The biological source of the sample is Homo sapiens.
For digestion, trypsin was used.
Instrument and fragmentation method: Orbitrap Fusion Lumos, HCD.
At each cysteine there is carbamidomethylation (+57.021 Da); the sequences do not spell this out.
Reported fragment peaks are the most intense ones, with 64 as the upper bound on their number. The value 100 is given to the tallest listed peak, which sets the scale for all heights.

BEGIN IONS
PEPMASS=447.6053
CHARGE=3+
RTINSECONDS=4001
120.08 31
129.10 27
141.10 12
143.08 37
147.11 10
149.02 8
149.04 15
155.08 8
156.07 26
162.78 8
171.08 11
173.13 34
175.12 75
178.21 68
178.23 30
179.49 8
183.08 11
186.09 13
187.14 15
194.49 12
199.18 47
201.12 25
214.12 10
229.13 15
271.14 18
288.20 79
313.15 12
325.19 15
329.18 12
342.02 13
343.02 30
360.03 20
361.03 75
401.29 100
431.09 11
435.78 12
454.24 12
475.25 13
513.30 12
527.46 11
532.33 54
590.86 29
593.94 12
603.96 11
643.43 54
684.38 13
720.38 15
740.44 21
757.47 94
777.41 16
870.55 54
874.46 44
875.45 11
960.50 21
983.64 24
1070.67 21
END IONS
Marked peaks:
y1	175.12
y2	288.20
y3	401.29
y4	643.43
y5	757.47
y6	870.55
y6++	435.78
y7	983.64
y8	1070.67
b2	143.08
b3	271.14
y5-NH3	740.44
y9-H2O++	590.86
internal SL-CO	173.13
internal SL	201.12
internal QSL	329.18
Match: AAQSLLNK[+114.0429]LIR
Confidence: 0.99
Elemental formula: C58H105N19O17
Bond coverage: 9 of 10